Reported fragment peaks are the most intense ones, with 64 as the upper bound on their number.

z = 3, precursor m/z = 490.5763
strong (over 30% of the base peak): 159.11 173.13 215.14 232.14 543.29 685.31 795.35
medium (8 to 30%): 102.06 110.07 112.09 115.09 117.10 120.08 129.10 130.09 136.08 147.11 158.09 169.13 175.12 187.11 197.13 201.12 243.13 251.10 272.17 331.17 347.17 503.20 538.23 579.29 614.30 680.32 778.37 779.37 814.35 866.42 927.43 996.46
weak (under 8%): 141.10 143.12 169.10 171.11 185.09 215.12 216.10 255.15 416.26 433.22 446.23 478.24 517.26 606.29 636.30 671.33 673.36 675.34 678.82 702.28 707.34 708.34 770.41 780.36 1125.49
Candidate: LEFERHDPVDGR
Assignment confidence: 99%
Modified residues: none; Matched intensity: 46%; Protein match: Calcium uptake protein 1, mitochondrial (MICU1, Q9BPX6); Protein positions: 310-321; Species: Homo sapiens; Residues whose order the peaks leave open: F3-D7
Peak identities:
- 102.06: imm(E)
- 110.07: imm(H)
- 112.09: imm(R-NH3)
- 120.08: imm(F)
- 158.09: y1-NH3
- 169.13: int PV-CO
- 175.12: y1
- 197.13: int PV
- 215.12: y2-NH3
- 215.14: a2
- 232.14: y2
- 243.13: b2
- 347.17: y3
- 433.22: int FER
- 446.23: y4
- 538.23: int ERHD
- 543.29: y5
- 614.30: y10^2
- 678.82: y11^2
- 927.43: b7

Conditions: Source organism: Homo sapiens. Recorded for this sample: material: cell line; strain: OVSAHO. Proteolysis: trypsin. The peptide ions were fragmented by HCD.